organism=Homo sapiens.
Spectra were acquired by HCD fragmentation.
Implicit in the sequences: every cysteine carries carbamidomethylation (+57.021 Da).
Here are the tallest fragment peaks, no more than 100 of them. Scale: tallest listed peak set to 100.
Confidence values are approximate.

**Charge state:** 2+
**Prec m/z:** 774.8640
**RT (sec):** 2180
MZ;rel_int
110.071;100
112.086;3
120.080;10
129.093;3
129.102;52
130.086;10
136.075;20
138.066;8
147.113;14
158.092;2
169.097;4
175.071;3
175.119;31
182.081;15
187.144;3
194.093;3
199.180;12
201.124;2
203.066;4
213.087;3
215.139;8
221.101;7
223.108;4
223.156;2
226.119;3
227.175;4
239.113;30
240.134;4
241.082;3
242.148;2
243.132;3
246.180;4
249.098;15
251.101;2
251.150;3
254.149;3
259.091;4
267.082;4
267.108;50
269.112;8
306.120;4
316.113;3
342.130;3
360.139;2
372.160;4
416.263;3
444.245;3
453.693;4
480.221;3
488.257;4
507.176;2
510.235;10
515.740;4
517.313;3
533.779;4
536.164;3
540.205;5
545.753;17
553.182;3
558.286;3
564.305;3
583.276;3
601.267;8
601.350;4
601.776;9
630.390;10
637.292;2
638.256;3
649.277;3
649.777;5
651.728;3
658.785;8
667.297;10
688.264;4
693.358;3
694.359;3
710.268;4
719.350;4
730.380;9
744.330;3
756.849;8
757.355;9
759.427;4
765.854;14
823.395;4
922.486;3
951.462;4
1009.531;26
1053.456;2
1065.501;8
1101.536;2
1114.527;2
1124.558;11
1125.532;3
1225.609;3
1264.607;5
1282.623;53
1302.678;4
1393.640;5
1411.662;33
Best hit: HEGTDSYELTGLAR (prob. 0.99)
Modified residues: none
Chemical formula: C65H101N19O25
Calculated monoisotopic mass: 1547.7216 Da
Mass error: -5.3 ppm
Matched intensity: 54%
Protein match: V-type proton ATPase subunit D (ATP6V1D, Q9Y5K8)
Marked peaks:
- immonium H, 110.071
- immonium R-NH3, 112.086
- immonium Y, 136.075
- y1-NH3, 158.092
- DS-CO internal, 175.071
- y1, 175.119
- LT-CO internal, 187.144
- DS internal, 203.066
- LT internal, 215.139
- SY-CO internal, 223.108
- a2, 239.113
- GLA internal, 242.148
- EL internal, 243.132
- b2-H2O, 249.098
- SY internal, 251.101
- b2, 267.108
- b3-H2O, 306.120
- y4, 416.263
- y5, 517.313
- b5, 540.205
- y6, 630.390
- y7, 759.427
- parent-H2O++, 765.854
- y8, 922.486
- y9, 1009.531
- y10, 1124.558
- y11, 1225.609
- y12-H2O, 1264.607
- y12, 1282.623
- y13-H2O, 1393.640
- y13, 1411.662